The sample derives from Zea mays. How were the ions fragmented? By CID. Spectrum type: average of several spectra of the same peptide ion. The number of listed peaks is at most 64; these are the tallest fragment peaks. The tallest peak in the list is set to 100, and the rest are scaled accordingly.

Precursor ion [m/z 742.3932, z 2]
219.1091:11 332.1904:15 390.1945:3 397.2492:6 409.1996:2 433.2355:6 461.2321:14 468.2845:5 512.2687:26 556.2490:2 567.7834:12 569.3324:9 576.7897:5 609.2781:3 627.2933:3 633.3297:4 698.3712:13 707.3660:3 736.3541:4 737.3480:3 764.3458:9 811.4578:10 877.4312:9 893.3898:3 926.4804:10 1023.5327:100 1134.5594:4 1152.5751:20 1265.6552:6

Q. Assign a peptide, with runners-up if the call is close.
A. AFIEPDLETAHIK - secure, 99%

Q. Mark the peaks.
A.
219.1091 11 b(2)
332.1904 15 b(3)
390.1945 3 internal FIE
397.2492 6 y(3)
409.1996 2 unknown
433.2355 6 a(4)
461.2321 14 b(4)
468.2845 5 y(4)
512.2687 26 y(9)^2+
556.2490 2 internal PDLET
567.7834 12 y(10)-18^2+
569.3324 9 y(5)
576.7897 5 y(10)^2+
609.2781 3 unknown
627.2933 3 internal PDLETA
633.3297 4 y(11)^2+
698.3712 13 y(6)
707.3660 3 unknown
736.3541 4 unknown
737.3480 3 unknown
764.3458 9 unknown
811.4578 10 y(7)
877.4312 9 unknown
893.3898 3 unknown
926.4804 10 y(8)
1023.5327 100 y(9)
1134.5594 4 y(10)-18
1152.5751 20 y(10)
1265.6552 6 y(11)

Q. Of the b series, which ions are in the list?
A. b2, b3 and b4.

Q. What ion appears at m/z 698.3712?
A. m/z 698.3712 represents y(6), namely the last 6 residues (ETAHIK), charge 1+.

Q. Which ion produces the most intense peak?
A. m/z 1023.5327 = y(9); the last 9 residues (PDLETAHIK), charge 1+.